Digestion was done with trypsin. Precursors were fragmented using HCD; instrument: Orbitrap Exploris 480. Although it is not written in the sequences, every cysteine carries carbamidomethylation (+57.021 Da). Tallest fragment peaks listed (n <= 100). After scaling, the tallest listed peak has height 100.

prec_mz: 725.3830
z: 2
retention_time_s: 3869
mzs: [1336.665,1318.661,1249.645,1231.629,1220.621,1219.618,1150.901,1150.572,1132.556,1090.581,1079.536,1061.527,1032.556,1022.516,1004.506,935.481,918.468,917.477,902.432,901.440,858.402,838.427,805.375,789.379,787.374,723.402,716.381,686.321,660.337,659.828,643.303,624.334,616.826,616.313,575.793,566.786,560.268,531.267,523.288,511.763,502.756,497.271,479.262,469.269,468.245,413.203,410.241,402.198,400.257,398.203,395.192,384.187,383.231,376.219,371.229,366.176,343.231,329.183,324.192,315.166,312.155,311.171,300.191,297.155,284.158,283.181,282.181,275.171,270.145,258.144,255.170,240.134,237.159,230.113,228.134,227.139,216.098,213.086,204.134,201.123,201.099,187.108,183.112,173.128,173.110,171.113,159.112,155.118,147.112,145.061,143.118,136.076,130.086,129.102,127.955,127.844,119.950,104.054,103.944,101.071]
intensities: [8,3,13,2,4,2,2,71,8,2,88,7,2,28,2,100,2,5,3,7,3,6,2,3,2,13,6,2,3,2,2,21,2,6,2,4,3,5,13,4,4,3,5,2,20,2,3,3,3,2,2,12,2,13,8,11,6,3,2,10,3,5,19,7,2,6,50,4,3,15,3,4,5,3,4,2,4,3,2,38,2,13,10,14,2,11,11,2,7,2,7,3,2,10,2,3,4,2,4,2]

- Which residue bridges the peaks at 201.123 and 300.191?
  The two peaks differ by 99.068; this matches valine (V), residue mass 99.068.

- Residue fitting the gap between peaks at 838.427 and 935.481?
  The distance between the peaks is 97.054, which fits the residue mass of proline (P), 97.053.

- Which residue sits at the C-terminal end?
  K, lysine.

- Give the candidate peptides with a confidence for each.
  ISVAGSPDVTFTQK
Assignment confidence: 99%
Also possible: none in contention

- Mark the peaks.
  101.071 is imm(Q), 129.102 is y1-H2O, 130.086 is y1-NH3, 143.118 is internal-VA-CO, 145.061 is internal-GS, 147.112 is y1, 159.112 is internal-SV-CO, 171.113 is internal-VA, 173.128 is a2, 183.112 is b2-H2O, 187.108 is internal-SV, 201.123 is b2, 213.086 is internal-PD, 216.098 is internal-AGS, 228.134 is internal-VAG, 230.113 is internal-TQ, 258.144 is y2-NH3, 275.171 is y2, 282.181 is b3-H2O, 300.191 is b3, 312.155 is internal-PDV, 315.166 is internal-SVAG, 343.231 is a4, 371.229 is b4, 376.219 is y3, 410.241 is b5-H2O, 413.203 is internal-PDVT, 468.245 is y8++, 497.271 is b6-H2O, 502.756 is y9-H2O++, 511.763 is y9++, 523.288 is y4, 531.267 is y10-H2O++, 560.268 is internal-PDVTF, 566.786 is y11-H2O++, 575.793 is y11++, 616.313 is y12-H2O++, 624.334 is y5, 659.828 is y13-H2O++, 716.381 is p-H2O++, 723.402 is y6, 838.427 is y7, 917.477 is y8-H2O, 935.481 is y8, 1004.506 is y9-H2O, 1022.516 is y9, 1061.527 is y10-H2O, 1079.536 is y10, 1132.556 is y11-H2O, 1150.572 is y11, 1231.629 is y12-H2O, 1249.645 is y12, 1318.661 is y13-H2O, 1336.665 is y13

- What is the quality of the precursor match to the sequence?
  The calculated value is m/z 725.3828, and the resulting error is +0.2 ppm.

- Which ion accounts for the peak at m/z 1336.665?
  For m/z 1336.665, the assignment is y13: the last 13 residues (SVAGSPDVTFTQK), charge 1+.

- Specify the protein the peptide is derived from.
  Putative auto-transporter adhesin head GIN domain-containing protein (BILFYP9_04091, A0A6N2X268, Bacteroides intestinalis), residues 64 to 77 (shared; other genes: 5).